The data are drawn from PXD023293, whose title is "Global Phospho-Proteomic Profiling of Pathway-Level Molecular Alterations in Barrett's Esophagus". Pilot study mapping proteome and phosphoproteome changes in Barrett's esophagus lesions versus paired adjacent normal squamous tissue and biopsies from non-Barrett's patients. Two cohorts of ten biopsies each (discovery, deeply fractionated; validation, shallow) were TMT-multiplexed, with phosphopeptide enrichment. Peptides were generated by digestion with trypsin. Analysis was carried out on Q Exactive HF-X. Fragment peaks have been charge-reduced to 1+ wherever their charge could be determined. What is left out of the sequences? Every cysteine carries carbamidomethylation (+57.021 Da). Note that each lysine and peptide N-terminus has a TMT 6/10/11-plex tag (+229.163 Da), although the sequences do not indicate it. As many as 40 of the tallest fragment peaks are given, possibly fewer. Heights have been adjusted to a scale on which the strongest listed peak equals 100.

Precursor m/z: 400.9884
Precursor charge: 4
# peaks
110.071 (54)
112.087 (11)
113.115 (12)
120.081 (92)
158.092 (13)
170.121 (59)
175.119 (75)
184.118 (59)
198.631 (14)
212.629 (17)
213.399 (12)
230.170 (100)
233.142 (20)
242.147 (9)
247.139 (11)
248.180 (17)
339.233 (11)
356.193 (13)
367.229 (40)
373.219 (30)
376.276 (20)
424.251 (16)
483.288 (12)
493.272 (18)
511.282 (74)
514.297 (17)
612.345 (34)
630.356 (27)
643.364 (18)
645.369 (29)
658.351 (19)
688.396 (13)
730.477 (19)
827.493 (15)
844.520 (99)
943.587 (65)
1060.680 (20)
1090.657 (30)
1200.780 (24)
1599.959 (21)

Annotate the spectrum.
175.119 y1, 373.219 y3, 730.477 y4, 844.520 y5, 943.587 y6, 1090.657 y7, 367.229 b1, 184.118 b1^2+, 424.251 b2, 212.629 b2^2+, 511.282 b3, 658.351 b4, 158.092 y1-17, 356.193 y3-17, 827.493 y5-17, 493.272 b3-18, 247.139 b3-18^2+, 339.233 a1, 483.288 a3, 630.356 a4, 110.071 imm(H), 112.087 imm(R-17), 120.081 imm(F), 230.170 whole tag

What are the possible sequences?
- HGSFVNKPTR, almost certain, 99%